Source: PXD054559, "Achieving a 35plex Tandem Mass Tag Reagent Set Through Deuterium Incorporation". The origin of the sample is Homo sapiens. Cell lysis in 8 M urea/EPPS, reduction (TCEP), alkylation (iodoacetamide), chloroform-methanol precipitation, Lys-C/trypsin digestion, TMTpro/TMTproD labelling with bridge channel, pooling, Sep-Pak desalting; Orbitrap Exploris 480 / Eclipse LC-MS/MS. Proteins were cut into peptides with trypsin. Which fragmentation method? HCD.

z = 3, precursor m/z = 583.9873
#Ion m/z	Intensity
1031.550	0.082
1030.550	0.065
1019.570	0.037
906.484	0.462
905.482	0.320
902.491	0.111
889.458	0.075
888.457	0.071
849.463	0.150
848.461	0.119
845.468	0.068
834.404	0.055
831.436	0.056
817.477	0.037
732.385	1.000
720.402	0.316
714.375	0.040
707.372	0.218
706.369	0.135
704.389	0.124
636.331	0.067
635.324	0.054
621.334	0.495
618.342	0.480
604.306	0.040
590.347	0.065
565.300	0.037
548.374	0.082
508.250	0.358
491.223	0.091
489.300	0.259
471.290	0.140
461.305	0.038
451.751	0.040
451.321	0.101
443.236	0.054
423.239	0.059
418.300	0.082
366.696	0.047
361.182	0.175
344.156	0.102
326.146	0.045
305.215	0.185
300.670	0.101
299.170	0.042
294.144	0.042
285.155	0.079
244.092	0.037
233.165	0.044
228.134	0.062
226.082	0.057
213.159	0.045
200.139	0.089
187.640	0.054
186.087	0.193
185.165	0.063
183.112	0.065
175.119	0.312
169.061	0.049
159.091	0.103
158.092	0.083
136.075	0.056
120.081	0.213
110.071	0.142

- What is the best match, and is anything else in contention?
  (+304.21)-PSENLGQVLFGER
Est. probability: 99%

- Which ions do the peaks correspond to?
  120.08 → Imm-F
158.09 → y1-17
175.12 → y1
185.17 → internal VL-28
186.09 → internal GQ
200.14 → internal NL-28
213.16 → internal VL
226.08 → internal EN-18
228.13 → internal NL
244.09 → internal EN
285.16 → internal NLG
299.17 → internal LGQ
305.22 → cleaved tag
344.16 → y3-17
361.18 → y3
461.31 → a2
471.29 → b2-18
489.30 → b2
491.22 → y4-17
508.25 → y4
590.35 → a3
604.31 → y5-17
618.34 → b3
621.33 → y5
704.39 → a4
714.38 → b4-18
720.40 → y6
732.39 → b4
817.48 → a5
831.44 → y7-17
845.47 → b5
848.46 → y7
888.46 → y8-17
889.46 → y8-17 13C
902.49 → b6
905.48 → y8
1030.55 → b7
1031.55 → b7 13C

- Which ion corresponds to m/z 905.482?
  m/z 905.482 = y8; the last 8 residues (GQVLFGER), charge 1+.

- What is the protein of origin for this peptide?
  Transmembrane 9 superfamily member 2 (TM9SF2, Q99805), residues 92 to 104.

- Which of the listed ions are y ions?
  y1, y3, y4, y5, y6, y7 and y8.

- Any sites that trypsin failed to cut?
  None present.